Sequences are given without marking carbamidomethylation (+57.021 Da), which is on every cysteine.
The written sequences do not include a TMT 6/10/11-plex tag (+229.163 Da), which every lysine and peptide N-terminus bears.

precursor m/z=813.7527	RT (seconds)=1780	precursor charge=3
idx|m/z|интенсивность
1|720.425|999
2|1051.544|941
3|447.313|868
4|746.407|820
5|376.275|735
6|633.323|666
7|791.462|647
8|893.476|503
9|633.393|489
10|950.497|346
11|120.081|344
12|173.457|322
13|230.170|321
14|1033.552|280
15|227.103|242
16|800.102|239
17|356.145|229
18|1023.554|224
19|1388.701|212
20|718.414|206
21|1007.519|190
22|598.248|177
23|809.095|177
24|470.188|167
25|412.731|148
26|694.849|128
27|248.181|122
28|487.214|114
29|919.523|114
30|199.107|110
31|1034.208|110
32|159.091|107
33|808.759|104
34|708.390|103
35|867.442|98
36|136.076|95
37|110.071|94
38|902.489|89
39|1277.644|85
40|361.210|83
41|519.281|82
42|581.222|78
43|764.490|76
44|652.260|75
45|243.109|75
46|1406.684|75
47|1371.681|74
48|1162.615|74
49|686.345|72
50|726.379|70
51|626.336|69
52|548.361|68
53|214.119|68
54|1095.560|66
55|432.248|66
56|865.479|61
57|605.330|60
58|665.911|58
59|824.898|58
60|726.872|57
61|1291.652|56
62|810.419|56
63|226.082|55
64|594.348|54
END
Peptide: MASNIFGTPEENQASWAK
How sure: firm
PTMs: only the fixed ones | Molecular formula: C102[13C]8H169N25[15N]2O33S | Error: +2.3 ppm | Explained intensity: 77% | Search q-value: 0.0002 | Source protein: Jupiter microtubule associated homolog 1 (JPT1, Q9UK76) | Taxon: Homo sapiens | Residues the ladder does not order: none
Peak assignments:
| m/z | ion |
|---|---|
| 120.08 | immonium F |
| 159.09 | immonium W |
| 199.11 | int TP |
| 227.10 | int PE |
| 230.17 | intact tag |
| 243.11 | int NQ |
| 356.15 | int PEE |
| 361.21 | b1 |
| 376.28 | y1 |
| 432.25 | b2 |
| 447.31 | y2 |
| 470.19 | int PEEN |
| 519.28 | b3 |
| 598.25 | int PEENQ |
| 605.33 | a4 |
| 633.32 | b4 |
| 633.39 | y3 |
| 686.35 | y10-NH3++ |
| 694.85 | y10++ |
| 718.41 | a5 |
| 720.43 | y4 |
| 746.41 | b5 |
| 791.46 | y5 |
| 865.48 | a6 |
| 893.48 | b6 |
| 902.49 | y6-NH3 |
| 919.52 | y6 |
| 950.50 | b7 |
| 1023.55 | a8 |
| 1051.54 | b8 |
| 1162.62 | y8 |
| 1277.64 | b10 |
| 1291.65 | y9 |
| 1371.68 | y10-NH3 |
| 1388.70 | y10 |
| 1406.68 | b11 |

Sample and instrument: Sample organism: Homo sapiens. Sample conditions: material: sperm from semen; clinical group: normal. For digestion, trypsin was used. Fragmentation: HCD; instrument: Orbitrap Fusion.